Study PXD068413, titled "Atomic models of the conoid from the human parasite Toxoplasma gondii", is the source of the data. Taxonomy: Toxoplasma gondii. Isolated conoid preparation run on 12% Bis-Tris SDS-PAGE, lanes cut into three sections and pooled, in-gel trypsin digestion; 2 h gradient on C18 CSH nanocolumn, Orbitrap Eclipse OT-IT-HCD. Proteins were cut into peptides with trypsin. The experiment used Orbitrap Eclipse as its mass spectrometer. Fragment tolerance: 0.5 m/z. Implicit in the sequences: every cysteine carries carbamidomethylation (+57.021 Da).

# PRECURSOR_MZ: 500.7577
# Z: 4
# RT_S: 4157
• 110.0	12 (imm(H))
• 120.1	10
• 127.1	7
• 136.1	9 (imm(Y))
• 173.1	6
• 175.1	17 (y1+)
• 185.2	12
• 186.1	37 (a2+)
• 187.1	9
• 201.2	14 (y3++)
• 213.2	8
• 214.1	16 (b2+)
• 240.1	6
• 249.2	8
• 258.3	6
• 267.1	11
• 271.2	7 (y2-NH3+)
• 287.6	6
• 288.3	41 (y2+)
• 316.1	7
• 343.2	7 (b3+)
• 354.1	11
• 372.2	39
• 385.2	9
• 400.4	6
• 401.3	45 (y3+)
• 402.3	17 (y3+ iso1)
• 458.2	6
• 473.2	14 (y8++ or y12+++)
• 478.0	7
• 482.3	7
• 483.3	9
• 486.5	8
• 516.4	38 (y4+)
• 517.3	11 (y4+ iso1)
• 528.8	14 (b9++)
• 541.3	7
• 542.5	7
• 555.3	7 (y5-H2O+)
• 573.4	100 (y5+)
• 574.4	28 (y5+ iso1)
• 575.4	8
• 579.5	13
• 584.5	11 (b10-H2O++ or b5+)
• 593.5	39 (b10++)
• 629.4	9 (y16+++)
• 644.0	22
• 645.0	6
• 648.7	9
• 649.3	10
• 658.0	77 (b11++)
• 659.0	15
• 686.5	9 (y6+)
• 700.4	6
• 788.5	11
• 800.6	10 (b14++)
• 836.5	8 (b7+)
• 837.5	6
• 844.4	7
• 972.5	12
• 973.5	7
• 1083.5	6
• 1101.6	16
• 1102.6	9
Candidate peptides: {"NVEKIDHYGEELGDLLR": "high"}
PTMs: none
Calculated monoisotopic mass: 1999.0011 Da
Intensity explained: 61%
Cleavages seen: 12 of 16
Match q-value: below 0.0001
Protein's organism: Toxoplasma gondii
Observed mass: 1999.002 Da